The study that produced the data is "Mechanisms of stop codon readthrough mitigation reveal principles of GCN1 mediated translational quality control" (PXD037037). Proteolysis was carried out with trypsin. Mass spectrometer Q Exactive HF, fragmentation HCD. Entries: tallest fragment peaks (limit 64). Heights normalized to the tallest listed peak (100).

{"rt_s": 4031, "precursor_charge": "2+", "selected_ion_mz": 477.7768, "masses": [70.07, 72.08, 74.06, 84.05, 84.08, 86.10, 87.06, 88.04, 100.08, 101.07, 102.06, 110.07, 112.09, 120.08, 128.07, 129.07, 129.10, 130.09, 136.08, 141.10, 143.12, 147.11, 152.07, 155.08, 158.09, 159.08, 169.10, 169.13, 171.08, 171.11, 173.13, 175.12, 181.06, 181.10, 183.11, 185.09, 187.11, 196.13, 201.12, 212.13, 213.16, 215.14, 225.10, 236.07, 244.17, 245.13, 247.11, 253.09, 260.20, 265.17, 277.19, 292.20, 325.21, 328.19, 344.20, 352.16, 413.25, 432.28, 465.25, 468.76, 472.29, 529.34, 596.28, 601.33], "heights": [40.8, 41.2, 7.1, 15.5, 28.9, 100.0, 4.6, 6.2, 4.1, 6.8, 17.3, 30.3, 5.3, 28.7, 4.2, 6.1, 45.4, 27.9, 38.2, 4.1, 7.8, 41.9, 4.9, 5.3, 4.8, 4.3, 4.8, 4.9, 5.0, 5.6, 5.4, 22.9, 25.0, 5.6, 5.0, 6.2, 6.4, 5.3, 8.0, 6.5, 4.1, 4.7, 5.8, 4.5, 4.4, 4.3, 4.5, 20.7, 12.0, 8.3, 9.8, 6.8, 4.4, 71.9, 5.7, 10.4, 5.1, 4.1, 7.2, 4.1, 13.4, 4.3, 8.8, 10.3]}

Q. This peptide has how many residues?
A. The peptide has 8 residues.

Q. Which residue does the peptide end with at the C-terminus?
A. Lysine [K].

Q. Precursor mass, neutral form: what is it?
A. It comes to 953.539 Da, via (m/z − 1.00728) × 2.

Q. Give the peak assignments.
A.
147.11 → y(1)+ +K
260.20 → y(2)+ +I
253.09 → b(2)+ +DH
352.16 → b(3)+ +V
465.25 → b(4)+ +I
596.28 → b(5)+ +M
129.10 → y(1)-H2O+
130.09 → y(1)-NH3+
88.04 → a(1)+
225.10 → a(2)+
344.20 → internal-VIM
72.08 → immonium V
84.08 → immonium K-NH3
86.10 → immonium L/I
110.07 → immonium H

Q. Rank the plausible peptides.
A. DHVIMVIK
Probability correct: 0.99

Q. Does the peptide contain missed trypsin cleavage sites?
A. Zero missed sites.

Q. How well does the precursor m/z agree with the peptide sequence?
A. Taking 477.7757 as the calculated m/z, the error equals +2.3 ppm.